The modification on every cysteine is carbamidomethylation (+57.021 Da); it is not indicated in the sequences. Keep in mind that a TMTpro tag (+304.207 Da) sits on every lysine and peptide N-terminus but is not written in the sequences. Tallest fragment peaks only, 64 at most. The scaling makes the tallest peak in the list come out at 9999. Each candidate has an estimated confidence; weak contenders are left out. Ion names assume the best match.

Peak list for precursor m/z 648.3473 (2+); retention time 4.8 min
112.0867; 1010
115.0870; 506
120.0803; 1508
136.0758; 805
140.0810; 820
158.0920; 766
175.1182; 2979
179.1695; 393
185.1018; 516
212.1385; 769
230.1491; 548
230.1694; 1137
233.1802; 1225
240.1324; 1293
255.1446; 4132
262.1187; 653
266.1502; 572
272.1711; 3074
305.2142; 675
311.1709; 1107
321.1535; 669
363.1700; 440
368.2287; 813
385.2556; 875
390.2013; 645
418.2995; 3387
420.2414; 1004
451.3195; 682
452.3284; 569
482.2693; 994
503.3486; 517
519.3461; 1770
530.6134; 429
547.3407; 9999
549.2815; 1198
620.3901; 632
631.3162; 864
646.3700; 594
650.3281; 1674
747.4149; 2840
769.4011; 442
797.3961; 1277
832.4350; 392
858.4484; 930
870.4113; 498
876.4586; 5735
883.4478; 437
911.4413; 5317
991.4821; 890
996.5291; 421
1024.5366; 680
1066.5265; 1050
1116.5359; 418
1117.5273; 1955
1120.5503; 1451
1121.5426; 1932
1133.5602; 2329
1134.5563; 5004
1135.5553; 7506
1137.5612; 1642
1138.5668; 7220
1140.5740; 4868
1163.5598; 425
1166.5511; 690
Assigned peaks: 112.0867: immonium R-NH3 | 120.0803: immonium F | 158.0920: y1-NH3 | 175.1182: y1 | 255.1446: y2-NH3 | 272.1711: y2 | 305.2142: whole tag | 368.2287: y3-NH3 | 385.2556: y3 | 420.2414: b1 | 482.2693: y4-NH3 | 549.2815: b2 | 646.3700: y5 | 650.3281: b3 | 747.4149: y6 | 769.4011: a4 | 797.3961: b4 | 858.4484: y7-H2O | 876.4586: y7 | 883.4478: a5 | 911.4413: b5 | 996.5291: a6 | 1024.5366: b6
Candidates: {"DETFNLPR": "secure, 99%"}
Mods: only the fixed ones
Monoisotopic mass: 1294.6842 Da
Mass error: -3.2 ppm
Explained intensity: 36%

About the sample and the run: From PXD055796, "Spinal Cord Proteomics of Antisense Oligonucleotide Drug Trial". The sample comes from Homo sapiens. Sample details: run type: fraction series; material: spinal cord tissue; extract: high-pH reversed-phase peptide fraction; fraction: 56. Proteolysis: trypsin. Acquisition: HCD on Orbitrap Astral.